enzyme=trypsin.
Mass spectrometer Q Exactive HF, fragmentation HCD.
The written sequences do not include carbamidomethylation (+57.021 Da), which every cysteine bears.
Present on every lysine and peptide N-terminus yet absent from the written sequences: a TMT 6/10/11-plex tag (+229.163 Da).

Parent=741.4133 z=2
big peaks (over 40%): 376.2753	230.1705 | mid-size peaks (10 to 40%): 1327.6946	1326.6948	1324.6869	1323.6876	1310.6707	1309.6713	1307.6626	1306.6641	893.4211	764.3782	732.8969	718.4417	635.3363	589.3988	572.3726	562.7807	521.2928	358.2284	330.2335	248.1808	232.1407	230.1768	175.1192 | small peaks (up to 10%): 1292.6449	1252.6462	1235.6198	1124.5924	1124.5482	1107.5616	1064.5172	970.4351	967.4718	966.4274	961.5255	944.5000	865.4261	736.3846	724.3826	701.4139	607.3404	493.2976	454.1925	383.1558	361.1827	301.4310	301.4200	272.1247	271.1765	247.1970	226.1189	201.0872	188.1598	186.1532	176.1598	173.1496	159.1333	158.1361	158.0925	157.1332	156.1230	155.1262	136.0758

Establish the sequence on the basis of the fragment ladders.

Precursor m/z = 741.4133, charge = 2+, neutral mass = 1480.812 Da.

Here is the y series, read from the C-terminus and starting from water plus a proton (19.018):
y1 376.2753: +357.2575 = K(+229.16)
y3 589.3988: +213.1235 = a gap (could be G + R, or N + V, in either order)
y4 718.4417: +129.0429 = E
y6 961.5255: +243.0838 = a gap (could be D + Q, or E + N, or G + W, in either order)
y7 1124.5924: +163.0669 = Y
Intact peptide (MH+) less the final y ion: 357.23 = Q with the terminal +229.16

From a start of one proton (1.007), the b ions read from the N-terminal end:
b1 358.2284: +357.2211 = Q with the terminal +229.16
b2 521.2928: +163.0644 = Y
b3 635.3363: +114.0435 = N
b4 764.3782: +129.0419 = E
b5 893.4211: +129.0429 = E
Gap between the last b ion and the whole peptide (MH+, less water): 570.39 = a gap (residues unknown)

These steps get as far as QYNEE(213.1235 Da)K, leaving the gaps open.

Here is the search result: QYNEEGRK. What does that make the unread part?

- GR: calculated 213.123, observed 213.1235
The peptide's calculated mass is 1480.804 Da.

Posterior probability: 0.99
Marked peaks: {"376.2753": "y1", "589.3988": "y3", "718.4417": "y4", "961.5255": "y6", "1124.5924": "y7", "358.2284": "b1", "521.2928": "b2", "635.3363": "b3", "764.3782": "b4", "893.4211": "b5", "572.3726": "y3-NH3", "701.4139": "y4-NH3", "944.5000": "y6-NH3", "1107.5616": "y7-NH3", "330.2335": "a1", "493.2976": "a2", "607.3404": "a3", "736.3846": "a4", "865.4261": "a5", "732.8969": "precursor-NH3²⁺", "136.0758": "imm Y", "230.1705": "intact tag"}